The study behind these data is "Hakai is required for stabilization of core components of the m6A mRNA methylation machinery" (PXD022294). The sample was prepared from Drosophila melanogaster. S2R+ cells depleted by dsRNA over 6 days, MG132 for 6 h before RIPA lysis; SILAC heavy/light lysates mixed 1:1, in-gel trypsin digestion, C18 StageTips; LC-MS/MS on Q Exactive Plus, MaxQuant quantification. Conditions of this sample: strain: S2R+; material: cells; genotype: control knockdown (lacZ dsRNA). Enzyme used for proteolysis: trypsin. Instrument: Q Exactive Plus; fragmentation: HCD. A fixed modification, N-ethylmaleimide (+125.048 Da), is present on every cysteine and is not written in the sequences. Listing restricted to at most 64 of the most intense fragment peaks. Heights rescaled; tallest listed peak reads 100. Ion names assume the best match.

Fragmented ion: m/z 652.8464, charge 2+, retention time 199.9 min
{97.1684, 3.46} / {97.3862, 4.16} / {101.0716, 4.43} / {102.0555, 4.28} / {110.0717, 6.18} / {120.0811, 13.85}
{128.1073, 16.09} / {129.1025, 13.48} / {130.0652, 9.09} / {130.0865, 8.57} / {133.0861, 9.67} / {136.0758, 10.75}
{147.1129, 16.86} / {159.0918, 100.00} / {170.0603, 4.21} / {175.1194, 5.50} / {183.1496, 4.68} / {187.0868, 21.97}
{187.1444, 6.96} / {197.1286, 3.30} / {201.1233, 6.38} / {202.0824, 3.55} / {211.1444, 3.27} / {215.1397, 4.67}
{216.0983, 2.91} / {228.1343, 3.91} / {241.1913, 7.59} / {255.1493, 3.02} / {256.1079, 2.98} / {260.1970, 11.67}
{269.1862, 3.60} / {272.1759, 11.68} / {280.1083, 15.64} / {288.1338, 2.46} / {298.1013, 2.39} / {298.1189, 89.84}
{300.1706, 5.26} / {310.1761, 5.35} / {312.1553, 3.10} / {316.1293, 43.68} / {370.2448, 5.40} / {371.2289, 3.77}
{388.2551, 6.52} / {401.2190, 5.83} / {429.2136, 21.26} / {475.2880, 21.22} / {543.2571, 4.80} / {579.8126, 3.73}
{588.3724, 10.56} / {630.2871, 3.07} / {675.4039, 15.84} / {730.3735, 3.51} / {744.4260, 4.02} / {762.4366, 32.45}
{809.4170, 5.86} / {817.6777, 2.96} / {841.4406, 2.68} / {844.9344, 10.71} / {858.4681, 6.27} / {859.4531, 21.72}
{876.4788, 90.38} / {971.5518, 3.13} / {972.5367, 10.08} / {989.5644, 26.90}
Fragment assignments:
147.1129,y1
260.1970,y2
388.2551,y3
475.2880,y4
588.3724,y5
675.4039,y6
762.4366,y7
876.4788,y8
989.5644,y9
316.1293,b2
429.2136,b3
543.2571,b4
630.2871,b5
129.1025,y1-H2O
130.0865,y1-NH3
370.2448,y3-H2O
371.2289,y3-NH3
744.4260,y7-H2O
858.4681,y8-H2O
859.4531,y8-NH3
971.5518,y9-H2O
972.5367,y9-NH3
579.8126,y10-NH3++
298.1189,b2-H2O
102.0555,a1
288.1338,a2
401.2190,a3
201.1233,internal-SL
202.0824,internal-NS
216.0983,internal-SQ
228.1343,internal-LN
272.1759,internal-WL-CO
300.1706,internal-WL
101.0716,Imm-Q
159.0918,Imm-W
Best hit: [+42.0106]-SWLNSSLSQLK 0.99
Chemical formula: C58H93N15O19 | Precursor mass error: +0.8 ppm | Bond coverage: 9 of 10 | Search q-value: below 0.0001 | Protein match: Golgi microtubule-associated protein, isoform D (Gmap, A0A4D6K5M0) | Residues: 2-12 | Neutral mass: 1303.678 Da | Order not shown by the fragments: S1-W2